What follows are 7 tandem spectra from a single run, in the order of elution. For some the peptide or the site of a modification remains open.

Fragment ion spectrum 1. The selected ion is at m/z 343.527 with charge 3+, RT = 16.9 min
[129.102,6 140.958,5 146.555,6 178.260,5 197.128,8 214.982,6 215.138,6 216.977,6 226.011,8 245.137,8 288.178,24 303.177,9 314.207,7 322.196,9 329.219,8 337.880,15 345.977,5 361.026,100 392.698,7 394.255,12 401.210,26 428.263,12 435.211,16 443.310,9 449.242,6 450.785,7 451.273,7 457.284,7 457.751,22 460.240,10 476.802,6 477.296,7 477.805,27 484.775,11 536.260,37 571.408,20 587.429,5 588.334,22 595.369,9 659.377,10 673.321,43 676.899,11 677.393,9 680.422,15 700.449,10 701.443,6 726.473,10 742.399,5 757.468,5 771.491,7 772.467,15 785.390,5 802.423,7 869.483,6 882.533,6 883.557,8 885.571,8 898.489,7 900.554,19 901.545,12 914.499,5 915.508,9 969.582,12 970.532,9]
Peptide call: NRM(ox)THKLL
Match confidence: firm
Modifications: oxidation on M3
Backbone bonds with an ion: 6 of 7
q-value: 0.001
Source protein: Cytoplasmic FMR1-interacting protein 1 (CYFIP1, Q7L576)
Measured neutral mass: 1027.559 Da
Peak identities:
[129.102,6[?] 140.958,5[?] 146.555,6[?] 178.260,5[?] 197.128,8[?] 214.982,6[?] 215.138,6[?] 216.977,6[?] 226.011,8[?] 245.137,8[?] 288.178,24[c2] 303.177,9[?] 314.207,7[?] 322.196,9[parent-CH4SO^3] 329.219,8[?] 337.880,15[?] 345.977,5[?] 361.026,100[?] 392.698,7[b6^2] 394.255,12[?] 401.210,26[c6^2] 428.263,12[?] 435.211,16[c3] 443.310,9[?] 449.242,6[b7^2] 450.785,7[?] 451.273,7[?] 457.284,7[?] 457.751,22[c7^2] 460.240,10[?] 476.802,6[?] 477.296,7[?] 477.805,27[?] 484.775,11[?] 536.260,37[c4] 571.408,20[?] 587.429,5[?] 588.334,22[?] 595.369,9[z5] 659.377,10[?] 673.321,43[c5] 676.899,11[?] 677.393,9[?] 680.422,15[?] 700.449,10[?] 701.443,6[?] 726.473,10[?] 742.399,5[z6] 757.468,5[?] 771.491,7[?] 772.467,15[?] 785.390,5[?] 802.423,7[?] 869.483,6[?] 882.533,6[?] 883.557,8[?] 885.571,8[?] 898.489,7[?] 900.554,19[?] 901.545,12[?] 914.499,5[c7] 915.508,9[?] 969.582,12[?] 970.532,9[?]]

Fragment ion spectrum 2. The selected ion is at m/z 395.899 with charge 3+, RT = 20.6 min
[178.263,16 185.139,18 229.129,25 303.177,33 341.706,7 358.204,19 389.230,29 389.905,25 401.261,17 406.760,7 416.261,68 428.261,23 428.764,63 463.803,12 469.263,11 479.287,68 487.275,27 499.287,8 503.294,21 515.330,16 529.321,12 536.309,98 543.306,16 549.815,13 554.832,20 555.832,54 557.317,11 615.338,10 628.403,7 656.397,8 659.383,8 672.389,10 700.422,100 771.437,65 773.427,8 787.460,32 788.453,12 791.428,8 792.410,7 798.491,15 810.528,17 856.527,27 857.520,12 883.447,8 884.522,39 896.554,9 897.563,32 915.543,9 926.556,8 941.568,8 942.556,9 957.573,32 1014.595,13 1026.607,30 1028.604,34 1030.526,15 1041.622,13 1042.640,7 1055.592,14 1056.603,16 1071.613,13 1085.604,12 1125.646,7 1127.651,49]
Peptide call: ERIRQRTNL
Match confidence: firm
Modifications: none
Backbone bonds with an ion: 7 of 8
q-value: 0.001
Source protein: Exocyst complex component 5 (EXOC5, O00471)
Measured neutral mass: 1184.675 Da
Peak identities:
[178.263,16[?] 185.139,18[?] 229.129,25[?] 303.177,33[c2] 341.706,7[?] 358.204,19[?] 389.230,29[?] 389.905,25[?] 401.261,17[?] 406.760,7[?] 416.261,68[c3] 428.261,23[?] 428.764,63[c6^2] 463.803,12[?] 469.263,11[?] 479.287,68[c7^2] 487.275,27[z4] 499.287,8[?] 503.294,21[y4] 515.330,16[?] 529.321,12[?] 536.309,98[c8^2] 543.306,16[?] 549.815,13[?] 554.832,20[?] 555.832,54[?] 557.317,11[?] 615.338,10[z5] 628.403,7[?] 656.397,8[?] 659.383,8[?] 672.389,10[?] 700.422,100[c5] 771.437,65[z6] 773.427,8[?] 787.460,32[y6] 788.453,12[?] 791.428,8[?] 792.410,7[?] 798.491,15[?] 810.528,17[?] 856.527,27[c6] 857.520,12[?] 883.447,8[?] 884.522,39[z7] 896.554,9[?] 897.563,32[?] 915.543,9[?] 926.556,8[?] 941.568,8[?] 942.556,9[?] 957.573,32[c7] 1014.595,13[?] 1026.607,30[?] 1028.604,34[?] 1030.526,15[?] 1041.622,13[z8+H] 1042.640,7[?] 1055.592,14[?] 1056.603,16[?] 1071.613,13[c8] 1085.604,12[?] 1125.646,7[?] 1127.651,49[?]]

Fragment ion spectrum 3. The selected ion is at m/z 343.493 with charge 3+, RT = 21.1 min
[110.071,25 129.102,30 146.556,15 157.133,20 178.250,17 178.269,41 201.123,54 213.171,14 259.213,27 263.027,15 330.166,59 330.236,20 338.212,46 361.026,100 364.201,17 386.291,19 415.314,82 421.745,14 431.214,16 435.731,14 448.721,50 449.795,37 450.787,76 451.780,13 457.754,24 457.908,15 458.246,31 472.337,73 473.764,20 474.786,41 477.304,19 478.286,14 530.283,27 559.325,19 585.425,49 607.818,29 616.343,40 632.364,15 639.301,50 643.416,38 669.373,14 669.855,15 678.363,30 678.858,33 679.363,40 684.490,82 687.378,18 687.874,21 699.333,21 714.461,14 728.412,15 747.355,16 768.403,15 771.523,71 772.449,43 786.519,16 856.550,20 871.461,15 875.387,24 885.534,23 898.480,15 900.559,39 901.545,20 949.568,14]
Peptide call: HEAHFKEM
Match confidence: fair
Measured neutral mass: 1027.457 Da
Peak identities:
[110.071,25[imm H] 129.102,30[?] 146.556,15[?] 157.133,20[?] 178.250,17[?] 178.269,41[?] 201.123,54[?] 213.171,14[?] 259.213,27[?] 263.027,15[?] 330.166,59[?] 330.236,20[?] 338.212,46[?] 361.026,100[?] 364.201,17[?] 386.291,19[?] 415.314,82[?] 421.745,14[?] 431.214,16[?] 435.731,14[?] 448.721,50[c7^2] 449.795,37[?] 450.787,76[?] 451.780,13[?] 457.754,24[?] 457.908,15[?] 458.246,31[?] 472.337,73[?] 473.764,20[?] 474.786,41[?] 477.304,19[?] 478.286,14[?] 530.283,27[?] 559.325,19[?] 585.425,49[?] 607.818,29[?] 616.343,40[?] 632.364,15[?] 639.301,50[c5] 643.416,38[?] 669.373,14[?] 669.855,15[?] 678.363,30[?] 678.858,33[?] 679.363,40[?] 684.490,82[?] 687.378,18[?] 687.874,21[?] 699.333,21[?] 714.461,14[?] 728.412,15[?] 747.355,16[?] 768.403,15[?] 771.523,71[?] 772.449,43[?] 786.519,16[?] 856.550,20[?] 871.461,15[?] 875.387,24[z7] 885.534,23[?] 898.480,15[?] 900.559,39[?] 901.545,20[?] 949.568,14[?]]

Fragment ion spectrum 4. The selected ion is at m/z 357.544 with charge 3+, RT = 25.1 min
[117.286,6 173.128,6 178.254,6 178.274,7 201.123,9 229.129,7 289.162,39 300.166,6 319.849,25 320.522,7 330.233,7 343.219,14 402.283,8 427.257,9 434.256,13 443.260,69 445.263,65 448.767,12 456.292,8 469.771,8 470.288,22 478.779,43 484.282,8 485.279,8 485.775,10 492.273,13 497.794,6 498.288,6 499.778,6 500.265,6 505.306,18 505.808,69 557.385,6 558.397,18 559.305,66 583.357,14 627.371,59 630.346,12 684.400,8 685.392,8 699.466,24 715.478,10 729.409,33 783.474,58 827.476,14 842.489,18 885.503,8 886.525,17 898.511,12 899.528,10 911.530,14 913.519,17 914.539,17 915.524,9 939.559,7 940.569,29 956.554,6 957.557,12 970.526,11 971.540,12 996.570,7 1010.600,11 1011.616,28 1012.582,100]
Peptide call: DRRNAVRAL
Match confidence: firm
Modifications: none
Backbone bonds with an ion: 8 of 8
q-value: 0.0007
Source protein: General vesicular transport factor p115 (USO1, O60763)
Measured neutral mass: 1069.610 Da
Peak identities:
[117.286,6[?] 173.128,6[?] 178.254,6[?] 178.274,7[?] 201.123,9[?] 229.129,7[?] 289.162,39[c2] 300.166,6[?] 319.849,25[?] 320.522,7[?] 330.233,7[?] 343.219,14[z3] 402.283,8[?] 427.257,9[?] 434.256,13[?] 443.260,69[c7^2] 445.263,65[c3] 448.767,12[?] 456.292,8[?] 469.771,8[?] 470.288,22[z8^2] 478.779,43[c8^2] 484.282,8[?] 485.279,8[?] 485.775,10[?] 492.273,13[?] 497.794,6[?] 498.288,6[RRNA internal] 499.778,6[?] 500.265,6[?] 505.306,18[?] 505.808,69[?] 557.385,6[?] 558.397,18[?] 559.305,66[c4] 583.357,14[?] 627.371,59[z6] 630.346,12[c5] 684.400,8[?] 685.392,8[?] 699.466,24[?] 715.478,10[?] 729.409,33[c6] 783.474,58[z7] 827.476,14[?] 842.489,18[?] 885.503,8[c7] 886.525,17[?] 898.511,12[?] 899.528,10[?] 911.530,14[?] 913.519,17[?] 914.539,17[?] 915.524,9[?] 939.559,7[z8] 940.569,29[?] 956.554,6[c8] 957.557,12[?] 970.526,11[?] 971.540,12[?] 996.570,7[?] 1010.600,11[?] 1011.616,28[?] 1012.582,100[?]]

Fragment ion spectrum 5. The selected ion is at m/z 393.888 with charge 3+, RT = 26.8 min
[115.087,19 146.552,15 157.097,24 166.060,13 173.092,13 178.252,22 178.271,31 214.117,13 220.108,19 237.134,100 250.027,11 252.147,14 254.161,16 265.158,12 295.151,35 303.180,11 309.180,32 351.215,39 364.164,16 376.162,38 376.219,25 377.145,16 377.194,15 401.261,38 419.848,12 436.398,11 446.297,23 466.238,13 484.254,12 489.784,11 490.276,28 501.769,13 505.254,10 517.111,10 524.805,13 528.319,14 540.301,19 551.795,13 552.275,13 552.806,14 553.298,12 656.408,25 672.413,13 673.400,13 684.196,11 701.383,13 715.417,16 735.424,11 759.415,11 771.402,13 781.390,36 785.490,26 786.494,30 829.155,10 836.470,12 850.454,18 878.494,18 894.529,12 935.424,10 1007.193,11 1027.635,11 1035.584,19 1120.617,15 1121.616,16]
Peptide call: ERYLRDKTV
Match confidence: good
Modifications: none
Backbone bonds with an ion: 6 of 8
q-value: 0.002
Source protein: E3 ubiquitin ligase TRAF3IP2 (TRAF3IP2, O43734)
Measured neutral mass: 1178.642 Da
Peak identities:
[115.087,19[?] 146.552,15[?] 157.097,24[?] 166.060,13[?] 173.092,13[?] 178.252,22[?] 178.271,31[?] 214.117,13[?] 220.108,19[?] 237.134,100[?] 250.027,11[?] 252.147,14[?] 254.161,16[?] 265.158,12[?] 295.151,35[?] 303.180,11[c2] 309.180,32[?] 351.215,39[?] 364.164,16[?] 376.162,38[?] 376.219,25[?] 377.145,16[?] 377.194,15[?] 401.261,38[?] 419.848,12[?] 436.398,11[?] 446.297,23[?] 466.238,13[c3] 484.254,12[?] 489.784,11[c7^2] 490.276,28[?] 501.769,13[?] 505.254,10[?] 517.111,10[?] 524.805,13[?] 528.319,14[?] 540.301,19[c8^2] 551.795,13[?] 552.275,13[?] 552.806,14[?] 553.298,12[?] 656.408,25[?] 672.413,13[?] 673.400,13[?] 684.196,11[?] 701.383,13[b5-NH3] 715.417,16[z6] 735.424,11[c5] 759.415,11[?] 771.402,13[?] 781.390,36[?] 785.490,26[?] 786.494,30[?] 829.155,10[?] 836.470,12[?] 850.454,18[c6] 878.494,18[z7] 894.529,12[?] 935.424,10[?] 1007.193,11[?] 1027.635,11[?] 1035.584,19[?] 1120.617,15[?] 1121.616,16[?]]

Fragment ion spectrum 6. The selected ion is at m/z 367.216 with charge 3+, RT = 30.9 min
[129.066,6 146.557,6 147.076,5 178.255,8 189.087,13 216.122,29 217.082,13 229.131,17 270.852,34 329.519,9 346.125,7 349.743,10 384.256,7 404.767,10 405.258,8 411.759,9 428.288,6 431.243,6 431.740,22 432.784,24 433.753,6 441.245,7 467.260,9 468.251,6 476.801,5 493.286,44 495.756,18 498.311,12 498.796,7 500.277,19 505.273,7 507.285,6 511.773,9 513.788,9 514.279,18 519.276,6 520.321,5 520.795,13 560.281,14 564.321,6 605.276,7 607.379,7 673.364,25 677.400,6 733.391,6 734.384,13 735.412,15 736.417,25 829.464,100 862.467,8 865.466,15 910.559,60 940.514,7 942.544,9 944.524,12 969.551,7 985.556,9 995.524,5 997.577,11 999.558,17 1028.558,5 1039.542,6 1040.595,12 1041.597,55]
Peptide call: SSDPRLRRL
Match confidence: firm
Modifications: none
Backbone bonds with an ion: 6 of 8
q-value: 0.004
Source protein: Microfibrillar-associated protein 1 (MFAP1, P55081)
Measured neutral mass: 1098.626 Da
Peak identities:
[129.066,6[?] 146.557,6[?] 147.076,5[a2] 178.255,8[?] 189.087,13[?] 216.122,29[?] 217.082,13[?] 229.131,17[?] 270.852,34[y6^3] 329.519,9[?] 346.125,7[?] 349.743,10[?] 384.256,7[?] 404.767,10[?] 405.258,8[?] 411.759,9[?] 428.288,6[z3] 431.243,6[?] 431.740,22[?] 432.784,24[?] 433.753,6[?] 441.245,7[?] 467.260,9[?] 468.251,6[?] 476.801,5[?] 493.286,44[c8^2] 495.756,18[?] 498.311,12[?] 498.796,7[z8^2] 500.277,19[?] 505.273,7[?] 507.285,6[?] 511.773,9[?] 513.788,9[?] 514.279,18[?] 519.276,6[?] 520.321,5[?] 520.795,13[?] 560.281,14[c5] 564.321,6[?] 605.276,7[?] 607.379,7[?] 673.364,25[c6] 677.400,6[?] 733.391,6[?] 734.384,13[?] 735.412,15[?] 736.417,25[?] 829.464,100[c7] 862.467,8[?] 865.466,15[?] 910.559,60[z7+H] 940.514,7[?] 942.544,9[?] 944.524,12[?] 969.551,7[?] 985.556,9[c8] 995.524,5[?] 997.577,11[?] 999.558,17[?] 1028.558,5[?] 1039.542,6[?] 1040.595,12[?] 1041.597,55[?]]

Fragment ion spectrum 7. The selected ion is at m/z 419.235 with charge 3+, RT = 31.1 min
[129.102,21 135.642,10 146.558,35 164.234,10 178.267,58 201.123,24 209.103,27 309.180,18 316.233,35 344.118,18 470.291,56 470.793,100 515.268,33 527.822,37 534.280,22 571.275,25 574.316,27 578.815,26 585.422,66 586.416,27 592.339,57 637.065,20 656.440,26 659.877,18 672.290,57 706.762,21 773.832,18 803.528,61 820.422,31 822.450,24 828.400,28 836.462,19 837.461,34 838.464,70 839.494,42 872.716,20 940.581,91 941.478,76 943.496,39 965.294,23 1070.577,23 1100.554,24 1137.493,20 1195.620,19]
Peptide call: VAKLRAFHNEA
Match confidence: firm
Modifications: none
Backbone bonds with an ion: 8 of 10
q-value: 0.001
Source protein: T-complex protein 1 subunit alpha (TCP1, P17987)
Measured neutral mass: 1254.683 Da
Peak identities:
[129.102,21[?] 135.642,10[?] 146.558,35[?] 164.234,10[?] 178.267,58[?] 201.123,24[?] 209.103,27[?] 309.180,18[?] 316.233,35[c3] 344.118,18[?] 470.291,56[?] 470.793,100[c8^2] 515.268,33[?] 527.822,37[c9^2] 534.280,22[?] 571.275,25[?] 574.316,27[?] 578.815,26[y10^2] 585.422,66[c5] 586.416,27[?] 592.339,57[c10^2] 637.065,20[?] 656.440,26[?] 659.877,18[?] 672.290,57[z6] 706.762,21[?] 773.832,18[?] 803.528,61[c7] 820.422,31[?] 822.450,24[?] 828.400,28[z7] 836.462,19[?] 837.461,34[?] 838.464,70[?] 839.494,42[?] 872.716,20[?] 940.581,91[c8] 941.478,76[z8] 943.496,39[?] 965.294,23[?] 1070.577,23[z9+H] 1100.554,24[?] 1137.493,20[?] 1195.620,19[?]]

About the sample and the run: Biological source: Homo sapiens. Cell lysis, HLA class I capture with W6/32 or HLA-DR capture with L243 on Protein A Sepharose, acetic acid elution, MWCO filtration, C18 StageTip desalting; nanoLC-MS/MS on in-house C18 columns, Orbitrap Elite (patients) or Fusion Lumos (cell lines). Sample details: clinical group: acute myeloid leukemia; extract: HLA-bound peptides (immunoprecipitation). No protease step here; the peptides were measured undigested. Fragmentation method: EThcD.